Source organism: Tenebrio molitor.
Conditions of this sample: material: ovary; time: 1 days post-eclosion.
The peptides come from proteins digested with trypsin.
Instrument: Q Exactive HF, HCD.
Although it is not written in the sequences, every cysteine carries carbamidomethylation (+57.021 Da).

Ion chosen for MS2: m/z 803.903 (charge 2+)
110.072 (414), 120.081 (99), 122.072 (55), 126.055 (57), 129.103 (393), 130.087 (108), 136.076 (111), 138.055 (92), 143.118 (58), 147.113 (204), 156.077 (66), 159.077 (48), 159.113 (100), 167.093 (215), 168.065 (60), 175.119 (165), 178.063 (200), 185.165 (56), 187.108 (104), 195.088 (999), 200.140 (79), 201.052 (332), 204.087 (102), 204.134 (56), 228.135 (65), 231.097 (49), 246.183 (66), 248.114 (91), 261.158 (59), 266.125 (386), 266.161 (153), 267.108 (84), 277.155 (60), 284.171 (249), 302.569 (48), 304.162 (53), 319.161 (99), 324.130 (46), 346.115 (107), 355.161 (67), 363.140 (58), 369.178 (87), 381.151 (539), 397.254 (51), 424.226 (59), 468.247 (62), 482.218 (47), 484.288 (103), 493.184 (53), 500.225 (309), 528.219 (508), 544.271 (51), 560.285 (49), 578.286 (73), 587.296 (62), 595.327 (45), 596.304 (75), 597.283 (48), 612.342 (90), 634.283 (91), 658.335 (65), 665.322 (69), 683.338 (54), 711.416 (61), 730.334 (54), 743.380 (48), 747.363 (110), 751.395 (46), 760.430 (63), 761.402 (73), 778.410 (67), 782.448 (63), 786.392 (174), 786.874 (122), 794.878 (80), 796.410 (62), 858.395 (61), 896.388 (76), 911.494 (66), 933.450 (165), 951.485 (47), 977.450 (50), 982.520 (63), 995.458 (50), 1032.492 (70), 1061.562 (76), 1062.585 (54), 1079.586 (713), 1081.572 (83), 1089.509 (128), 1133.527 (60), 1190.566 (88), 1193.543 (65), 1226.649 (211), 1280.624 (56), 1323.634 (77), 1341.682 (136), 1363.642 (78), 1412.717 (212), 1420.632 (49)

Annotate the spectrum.
147.113 [y1], 284.171 [y2], 397.254 [y3], 484.288 [y4], 612.342 [y5], 711.416 [y6], 782.448 [y7], 911.494 [y8], 1079.586 [y10], 1226.649 [y11], 1341.682 [y12], 1412.717 [y13], 195.088 [b2], 266.125 [b3], 381.151 [b4], 528.219 [b5], 896.388 [b9], 995.458 [b10], 1323.634 [b13], 129.103 [y1-H2O], 130.087 [y1-NH3], 266.161 [y2-H2O], 1061.562 [y10-H2O], 248.114 [b3-H2O], 363.140 [b4-H2O], 977.450 [b10-H2O], 167.093 [a2], 500.225 [a5], 200.140 [VQ-CO internal], 228.135 [VQ internal], 324.130 [HAD internal], 369.178 [PAEA internal], 468.247 [PAEAV internal], 596.304 [PAEAVQ internal], 110.072 [imm(H)], 120.081 [imm(F)]

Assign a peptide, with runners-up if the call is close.
* GHADFPAEAVQSIHK | 99%

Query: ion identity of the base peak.
The peak at m/z 195.088 is the ion b2, which here means the first 2 residues (GH), charge 1+.